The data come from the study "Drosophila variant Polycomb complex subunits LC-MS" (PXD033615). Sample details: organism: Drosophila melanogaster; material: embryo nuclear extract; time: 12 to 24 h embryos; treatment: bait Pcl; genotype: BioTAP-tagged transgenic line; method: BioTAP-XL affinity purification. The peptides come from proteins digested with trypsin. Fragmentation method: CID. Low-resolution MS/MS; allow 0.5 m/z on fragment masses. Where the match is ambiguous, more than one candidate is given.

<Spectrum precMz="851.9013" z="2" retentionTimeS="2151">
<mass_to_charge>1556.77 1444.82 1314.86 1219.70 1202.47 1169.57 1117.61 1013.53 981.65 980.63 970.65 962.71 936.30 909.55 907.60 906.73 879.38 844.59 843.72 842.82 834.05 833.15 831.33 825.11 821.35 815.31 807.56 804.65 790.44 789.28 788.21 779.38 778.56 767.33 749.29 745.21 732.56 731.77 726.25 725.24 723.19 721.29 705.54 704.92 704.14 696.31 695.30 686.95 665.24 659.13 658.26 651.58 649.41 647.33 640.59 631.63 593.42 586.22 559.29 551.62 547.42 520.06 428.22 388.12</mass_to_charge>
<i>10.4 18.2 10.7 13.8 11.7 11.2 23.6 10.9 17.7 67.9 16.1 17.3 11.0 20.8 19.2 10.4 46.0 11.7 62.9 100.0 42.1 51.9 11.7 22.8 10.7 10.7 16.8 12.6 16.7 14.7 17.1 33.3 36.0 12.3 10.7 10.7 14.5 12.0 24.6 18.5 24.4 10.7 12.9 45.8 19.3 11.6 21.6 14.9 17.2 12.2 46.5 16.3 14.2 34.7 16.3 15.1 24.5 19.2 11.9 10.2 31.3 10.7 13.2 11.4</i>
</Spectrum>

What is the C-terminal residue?
Lysine (K)

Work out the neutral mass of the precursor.
Evaluating 2 × (m/z − 1.00728) gives 1701.788 Da.

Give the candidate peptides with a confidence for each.
[Gln->pyro-Glu]-QEFPTHTTSGSGTELK [near certain, 99%]

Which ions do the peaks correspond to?
prec-H2O++ (842.82), y10+ (980.63), y13++ or b13++ (658.26), y9+ (879.38), y8+ (778.56), y5+ (547.42), b6+ or y14-H2O++ (723.19), y11+ (1117.61), a6+ (695.30), b5+ (586.22), y14-H2O+ (1444.82), y10+ iso1 (981.65), b7-NH3+ (807.56), y11++ (559.29), b3+ (388.12), b15+ (1556.77)

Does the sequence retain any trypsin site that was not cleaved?
Missed sites: 0.

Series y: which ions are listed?
y5, y8, y9, y10 and y11.